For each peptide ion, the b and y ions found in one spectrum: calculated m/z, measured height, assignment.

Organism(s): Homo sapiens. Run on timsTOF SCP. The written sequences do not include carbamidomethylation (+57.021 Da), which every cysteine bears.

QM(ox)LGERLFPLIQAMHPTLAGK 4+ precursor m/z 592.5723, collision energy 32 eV
275.171: 43 y(3), 362.211: 69 y(7)(2+), 388.255: 57 y(4), 463.250: 95 y(9)(2+), 489.303: 43 y(5), 527.279: 83 y(10)(2+), 583.821: 100 y(11)(2+), 586.356: 72 y(6)
601.324: 98 b(10)(2+), 640.363: 63 y(12)(2+), 688.890: 57 y(13)(2+), 723.415: 53 y(7), 844.435: 43 b(7), 854.455: 57 y(8), 925.492: 75 y(9), 991.503: 70 b(8)

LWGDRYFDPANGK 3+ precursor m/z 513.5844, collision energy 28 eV
204.134: 19 y(2), 300.171: 41 b(2), 301.151: 32 y(6)(2+), 318.177: 65 y(3), 389.214: 24 y(4), 486.267: 100 y(5), 527.243: 49 b(8)(2+), 534.267: 42 y(9)(2+)
591.781: 42 y(10)(2+), 601.294: 24 y(6), 611.288: 23 b(10)(2+), 620.291: 69 y(11)(2+), 713.331: 62 y(12)(2+), 748.362: 24 y(7), 791.383: 27 b(6), 1053.479: 3 b(8)

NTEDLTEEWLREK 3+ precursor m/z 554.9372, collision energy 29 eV
366.214: 30 y(5)(2+), 430.735: 71 y(6)(2+), 432.257: 59 y(3), 495.256: 100 y(7)(2+), 545.341: 43 y(4), 545.780: 83 y(8)(2+), 573.251: 34 b(5), 602.322: 42 y(9)(2+)
659.836: 95 y(10)(2+), 724.357: 66 y(11)(2+), 731.420: 19 y(5), 774.881: 21 y(12)(2+), 860.462: 31 y(6), 989.505: 36 y(7), 1090.553: 29 y(8), 1318.664: 25 y(10)

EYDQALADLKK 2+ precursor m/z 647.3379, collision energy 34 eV
275.208: 35 y(2), 293.113: 35 b(2), 388.292: 58 y(3), 408.140: 100 b(3), 503.319: 87 y(4), 536.199: 75 b(4), 574.356: 33 y(5), 607.236: 69 b(5)
687.440: 95 y(6), 720.320: 23 b(6), 758.477: 95 y(7), 886.536: 24 y(8), 906.384: 61 b(8), 1001.563: 66 y(9), 1019.468: 20 b(9)

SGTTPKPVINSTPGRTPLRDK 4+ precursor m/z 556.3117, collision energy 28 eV
347.156: 36 b(4), 384.716: 99 b(8)(2+), 520.304: 83 y(9)(2+), 531.325: 18 y(4), 570.828: 61 y(10)(2+), 592.320: 53 b(12)(2+), 614.344: 53 y(11)(2+), 669.357: 43 b(7)
671.365: 23 y(12)(2+), 727.907: 45 y(13)(2+), 768.425: 100 b(8), 825.968: 89 y(15)(2+), 890.015: 70 y(16)(2+)

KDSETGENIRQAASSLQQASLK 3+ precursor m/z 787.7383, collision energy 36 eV
347.229: 51 y(3), 418.266: 15 y(4), 460.204: 85 b(4), 546.325: 57 y(5), 561.251: 5 b(5), 565.775: 53 b(10)(2+), 694.386: 72 y(13)(2+), 750.928: 62 y(14)(2+)
787.467: 20 y(7), 787.874: 89 b(15)(2+), 872.471: 47 y(16)(2+), 874.499: 21 y(8), 900.982: 54 y(17)(2+), 908.445: 52 b(17)(2+), 951.506: 50 y(18)(2+), 961.531: 48 y(9)
1007.993: 60 b(19)(2+), 1051.509: 40 b(20)(2+), 1059.543: 100 y(20)(2+), 1108.051: 37 b(21)(2+), 1117.056: 54 y(21)(2+)

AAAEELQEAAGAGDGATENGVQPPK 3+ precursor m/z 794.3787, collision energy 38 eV
341.218: 81 y(3), 343.161: 60 b(4), 472.204: 6 b(5), 485.254: 100 y(9)(2+), 568.345: 42 y(5), 585.288: 68 b(6), 625.367: 35 y(6), 670.826: 49 y(14)(2+)
699.336: 45 y(15)(2+), 713.346: 35 b(7), 739.410: 26 y(7), 842.389: 57 b(8), 868.452: 32 y(8), 913.426: 29 b(9), 969.500: 29 y(9), 984.463: 39 b(10)
1041.485: 37 b(11), 1097.559: 22 y(11), 1284.570: 46 b(14)

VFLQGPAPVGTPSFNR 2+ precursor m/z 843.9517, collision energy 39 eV
360.228: 45 b(3), 436.230: 60 y(3), 488.287: 82 b(4), 523.262: 60 y(4), 545.308: 44 b(5), 620.315: 46 y(5), 642.361: 100 b(6), 713.398: 70 b(7)
721.363: 18 y(6), 778.384: 42 y(7), 877.453: 48 y(8), 966.541: 48 b(10), 974.505: 18 y(9), 1142.595: 87 y(11), 1199.617: 37 y(12)

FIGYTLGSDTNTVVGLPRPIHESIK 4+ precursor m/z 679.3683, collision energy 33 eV
318.181: 46 b(3), 538.814: 81 y(9)(2+), 582.292: 32 b(5), 623.867: 100 y(11)(2+), 673.401: 62 y(12)(2+), 695.376: 33 b(6), 722.935: 58 y(13)(2+), 752.398: 27 b(7)
773.459: 66 y(14)(2+), 1067.087: 28 y(20)(2+)

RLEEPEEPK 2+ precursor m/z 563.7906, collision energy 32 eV
244.166: 40 y(2), 373.208: 24 y(3), 399.235: 50 b(3), 528.278: 82 b(4), 599.304: 22 y(5), 625.330: 13 b(5), 728.346: 20 y(6), 754.373: 52 b(6)
857.389: 20 y(7), 883.416: 100 b(7), 970.473: 18 y(8)

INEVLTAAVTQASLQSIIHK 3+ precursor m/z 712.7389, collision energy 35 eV
357.177: 40 b(3), 597.372: 66 y(5), 725.430: 30 y(6), 784.444: 100 y(15)(2+), 840.986: 97 y(16)(2+), 1012.567: 61 b(10), 1225.690: 60 y(11)